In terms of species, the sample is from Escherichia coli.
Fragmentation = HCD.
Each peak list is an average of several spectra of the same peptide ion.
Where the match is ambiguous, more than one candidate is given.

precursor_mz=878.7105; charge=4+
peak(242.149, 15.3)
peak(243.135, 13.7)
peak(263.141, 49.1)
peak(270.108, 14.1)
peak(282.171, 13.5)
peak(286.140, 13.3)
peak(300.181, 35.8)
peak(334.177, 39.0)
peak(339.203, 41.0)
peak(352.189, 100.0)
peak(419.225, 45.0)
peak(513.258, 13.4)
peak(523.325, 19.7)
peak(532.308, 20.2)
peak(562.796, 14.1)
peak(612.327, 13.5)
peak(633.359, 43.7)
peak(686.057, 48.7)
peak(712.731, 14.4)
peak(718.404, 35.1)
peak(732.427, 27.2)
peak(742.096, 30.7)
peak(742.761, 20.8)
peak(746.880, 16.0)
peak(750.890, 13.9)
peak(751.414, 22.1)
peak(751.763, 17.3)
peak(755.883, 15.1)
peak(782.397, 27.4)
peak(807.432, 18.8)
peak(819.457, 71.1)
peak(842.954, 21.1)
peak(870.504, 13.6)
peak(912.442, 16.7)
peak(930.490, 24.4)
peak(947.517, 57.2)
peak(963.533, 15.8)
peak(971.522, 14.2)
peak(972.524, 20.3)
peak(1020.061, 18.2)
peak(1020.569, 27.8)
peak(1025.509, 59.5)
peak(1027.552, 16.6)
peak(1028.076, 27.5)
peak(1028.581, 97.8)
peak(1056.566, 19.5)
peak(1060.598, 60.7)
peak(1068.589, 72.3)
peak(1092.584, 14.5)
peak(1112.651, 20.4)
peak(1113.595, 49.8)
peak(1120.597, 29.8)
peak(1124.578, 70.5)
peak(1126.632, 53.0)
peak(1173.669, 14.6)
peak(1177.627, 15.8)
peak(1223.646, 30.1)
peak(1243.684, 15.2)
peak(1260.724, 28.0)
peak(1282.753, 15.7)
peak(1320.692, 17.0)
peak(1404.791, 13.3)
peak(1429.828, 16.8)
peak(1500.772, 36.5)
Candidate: GIM(ox)LDHATGIVVGETAVIEN(deam)DVSILQSVTLGGTGK (0.90)
Theoretical neutral mass: 3510.8127 Da; Share of listed intensity explained: 36%; Backbone bonds with an ion: 12 of 34; Order taken from the database: G1-I10, G13-T15, A16-V22, S23-I24, G31-K35
Peaks accounted for: 286.140 [internal VGE] | 419.225 [y5] | 513.258 [b10++] | 532.308 [y6] | 562.796 [b11++] | 612.327 [b12++] | 633.359 [y7] | 732.427 [y8] | 746.880 [b15-H2O++] | 755.883 [b15++] | 782.397 [b16-H2O++] | 819.457 [y9] | 930.490 [y10-NH3] | 947.517 [y10] | 1025.509 [b10] | 1060.598 [y11] | 1124.578 [b11] | 1223.646 [b12] | 1243.684 [y13-NH3] | 1260.724 [y13] | 1320.692 [y27-NH3++]